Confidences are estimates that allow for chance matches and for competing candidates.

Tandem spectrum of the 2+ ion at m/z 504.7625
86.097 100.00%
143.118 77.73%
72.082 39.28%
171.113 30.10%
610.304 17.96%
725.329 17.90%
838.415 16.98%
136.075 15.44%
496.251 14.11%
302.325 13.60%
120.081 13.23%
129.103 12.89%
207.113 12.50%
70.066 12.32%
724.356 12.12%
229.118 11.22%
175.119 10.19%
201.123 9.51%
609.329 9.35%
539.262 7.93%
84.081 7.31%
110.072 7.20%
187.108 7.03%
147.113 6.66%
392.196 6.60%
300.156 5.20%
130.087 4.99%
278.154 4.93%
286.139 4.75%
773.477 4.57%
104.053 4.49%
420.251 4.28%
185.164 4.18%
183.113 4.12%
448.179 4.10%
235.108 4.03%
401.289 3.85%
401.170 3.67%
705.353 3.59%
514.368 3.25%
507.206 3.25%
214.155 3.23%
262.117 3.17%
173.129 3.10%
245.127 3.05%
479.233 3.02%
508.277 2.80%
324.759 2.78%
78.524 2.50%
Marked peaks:
m/z 147.11: y1
m/z 278.15: y2
m/z 392.20: y3
m/z 539.26: y4
m/z 610.30: y5
m/z 725.33: y6
m/z 838.42: y7
m/z 171.11: b2
m/z 129.10: y1-H2O
m/z 130.09: y1-NH3
m/z 143.12: a2
m/z 496.25: p-NH3 2+
m/z 201.12: int LD-CO
m/z 229.12: int LD
m/z 262.12: int FN
m/z 300.16: int LDA
m/z 72.08: V immonium
m/z 84.08: K-NH3 immonium
m/z 86.10: L/I immonium
m/z 104.05: M immonium
m/z 120.08: F immonium
Proposed peptide: AVLDAFNMK
ID confidence: very high, 99%
Could also be: none
PTMs: none
Elemental formula: C45H73N11O13S
Precursor error: -0.6 ppm
Share of listed intensity explained: 71%
Bond coverage: 7 of 8
Protein: Uncharacterized protein (QR46_0382, A0A132P013)
Residues: 47-55
Organism: Giardia duodenalis
Precursor neutral mass: 1007.510 Da
Order not fixed by the main ion series: A1-V2

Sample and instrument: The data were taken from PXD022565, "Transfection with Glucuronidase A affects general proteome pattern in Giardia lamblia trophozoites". Species: Giardia duodenalis assemblage B. Experimental condition: strain: WBC6; material: trophozoites; genotype: wild type (untransfected); medium: modified TYI-S-33. Cleavage enzyme: trypsin. The measurements used Q Exactive HF as the mass spectrometer and HCD for fragmentation.